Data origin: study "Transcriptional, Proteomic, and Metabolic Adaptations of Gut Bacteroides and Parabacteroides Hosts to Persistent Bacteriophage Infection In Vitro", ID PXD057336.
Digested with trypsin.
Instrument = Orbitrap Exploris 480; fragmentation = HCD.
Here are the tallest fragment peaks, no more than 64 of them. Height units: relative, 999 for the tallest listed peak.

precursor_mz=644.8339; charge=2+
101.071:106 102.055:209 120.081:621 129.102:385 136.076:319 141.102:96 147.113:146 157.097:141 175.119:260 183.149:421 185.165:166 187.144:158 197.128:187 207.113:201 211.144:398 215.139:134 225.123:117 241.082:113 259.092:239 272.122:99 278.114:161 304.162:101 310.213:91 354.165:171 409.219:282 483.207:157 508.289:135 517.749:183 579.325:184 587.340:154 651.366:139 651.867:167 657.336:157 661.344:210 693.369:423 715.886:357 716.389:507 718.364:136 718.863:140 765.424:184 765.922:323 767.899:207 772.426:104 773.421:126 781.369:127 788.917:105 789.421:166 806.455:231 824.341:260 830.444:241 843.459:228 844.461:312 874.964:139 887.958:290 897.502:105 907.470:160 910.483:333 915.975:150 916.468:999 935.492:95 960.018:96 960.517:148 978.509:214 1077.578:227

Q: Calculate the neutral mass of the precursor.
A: Subtract 1.00728 from the m/z and multiply the result by 2: 1287.653 Da.

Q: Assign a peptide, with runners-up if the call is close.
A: [Gln->pyro-Glu]-QIEELNAVYAR (0.90)

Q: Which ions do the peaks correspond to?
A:
175.119 y1+
409.219 y3+
508.289 y4+
579.325 y5+
693.369 y6+
806.455 y7+
935.492 y8+
225.123 b2+
354.165 b3+
483.207 b4+
781.369 b7+
789.421 y7-NH3+
207.113 b2-H2O+
197.128 a2+
101.071 imm Q
102.055 imm E
136.076 imm Y

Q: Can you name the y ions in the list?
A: y1, y3, y4, y5, y6, y7 and y8.

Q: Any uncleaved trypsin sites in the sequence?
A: None were missed.

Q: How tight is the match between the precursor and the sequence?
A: Referenced to the computed m/z of 644.8302, the error is +5.7 ppm.

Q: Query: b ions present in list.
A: b2, b3, b4 and b7.